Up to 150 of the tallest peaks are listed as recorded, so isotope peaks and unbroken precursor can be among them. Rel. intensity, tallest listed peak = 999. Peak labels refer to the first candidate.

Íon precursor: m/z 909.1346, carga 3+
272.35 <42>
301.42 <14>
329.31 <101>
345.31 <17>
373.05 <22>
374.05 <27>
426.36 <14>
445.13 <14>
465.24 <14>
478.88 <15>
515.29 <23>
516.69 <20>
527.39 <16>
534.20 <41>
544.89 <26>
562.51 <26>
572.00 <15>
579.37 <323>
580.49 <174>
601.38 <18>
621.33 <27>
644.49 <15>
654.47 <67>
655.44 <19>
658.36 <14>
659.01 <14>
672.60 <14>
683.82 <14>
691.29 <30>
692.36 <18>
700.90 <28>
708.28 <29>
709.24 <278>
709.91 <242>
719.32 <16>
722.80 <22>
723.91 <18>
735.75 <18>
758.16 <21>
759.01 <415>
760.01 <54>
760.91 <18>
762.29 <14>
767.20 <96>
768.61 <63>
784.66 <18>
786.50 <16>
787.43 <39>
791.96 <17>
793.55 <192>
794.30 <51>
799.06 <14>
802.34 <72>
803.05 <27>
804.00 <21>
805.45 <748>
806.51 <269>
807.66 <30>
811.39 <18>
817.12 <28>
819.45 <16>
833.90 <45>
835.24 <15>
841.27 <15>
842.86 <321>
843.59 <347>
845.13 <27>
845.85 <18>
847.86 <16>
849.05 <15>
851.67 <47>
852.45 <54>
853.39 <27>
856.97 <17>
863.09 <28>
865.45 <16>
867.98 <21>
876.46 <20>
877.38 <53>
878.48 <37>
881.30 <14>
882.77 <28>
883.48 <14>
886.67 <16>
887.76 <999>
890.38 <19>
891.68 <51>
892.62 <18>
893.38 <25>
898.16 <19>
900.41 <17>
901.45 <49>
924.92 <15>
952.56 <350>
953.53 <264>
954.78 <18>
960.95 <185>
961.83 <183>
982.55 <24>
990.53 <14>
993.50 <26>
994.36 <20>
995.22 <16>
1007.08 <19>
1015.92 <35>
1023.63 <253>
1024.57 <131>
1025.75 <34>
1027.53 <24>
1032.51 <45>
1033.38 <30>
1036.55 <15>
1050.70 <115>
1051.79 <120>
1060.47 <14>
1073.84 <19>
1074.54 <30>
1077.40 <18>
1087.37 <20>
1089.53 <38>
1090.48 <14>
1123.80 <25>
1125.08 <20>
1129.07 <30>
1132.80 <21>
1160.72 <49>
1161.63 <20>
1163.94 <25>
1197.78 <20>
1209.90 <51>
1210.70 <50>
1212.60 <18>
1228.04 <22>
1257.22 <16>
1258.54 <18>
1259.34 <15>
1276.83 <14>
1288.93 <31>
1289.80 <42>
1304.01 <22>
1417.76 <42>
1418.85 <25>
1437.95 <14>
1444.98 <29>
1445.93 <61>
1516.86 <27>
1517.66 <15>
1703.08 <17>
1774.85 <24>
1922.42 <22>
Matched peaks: 579.37 y5+ | 805.45 y7+ | 952.56 y8+ | 1023.63 y9+ | 329.31 b1+ | 901.45 b6+ | 1032.51 b7+ | 1089.53 b8+ | 1160.72 b9+ | 1417.76 b11+ | 709.24 b11++ | 1516.86 b12+ | 759.01 b12++ | 887.76 b15++ | 960.95 b16++ | 787.43 y7-H2O+ | 793.55 b13-H2O++ | 842.86 b14-H2O++ | 806.51 y7+ isotope | 953.53 y8+ isotope | 1024.57 y9+ isotope | 1033.38 b7+ isotope | 1090.48 b8+ isotope | 1161.63 b9+ isotope | 1418.85 b11+ isotope | 1517.66 b12+ isotope
Proposed sequence: [TMT6plex]-VPTMQDMGAQEVSVAFPEPPLPR
Chance of being right: 0.99
Formula: C118[13C]4H194N29[15N]O36S2
Monoisotopic mass: 2724.3818 Da
Intensity explained: 56%
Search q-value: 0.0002
From protein: EamA domain-containing protein (PAPYR_3800, A0ABQ8ULK6)
Location: 382-404
Protein's organism: Paratrimastix pyriformis
Residues the ladder does not order: P2-D6, Q10-E11, S13-V14, P17-E18, P19-R23

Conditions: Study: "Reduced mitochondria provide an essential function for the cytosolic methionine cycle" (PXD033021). Source species: Paratrimastix pyriformis. The sample: material: cells; tmt channels: differential centrifugation subcellular fractions (LOPIT). The sample was digested using trypsin. Run on Orbitrap Fusion, fragmented with CID. The fragment scans are low resolution (about ±0.5 m/z).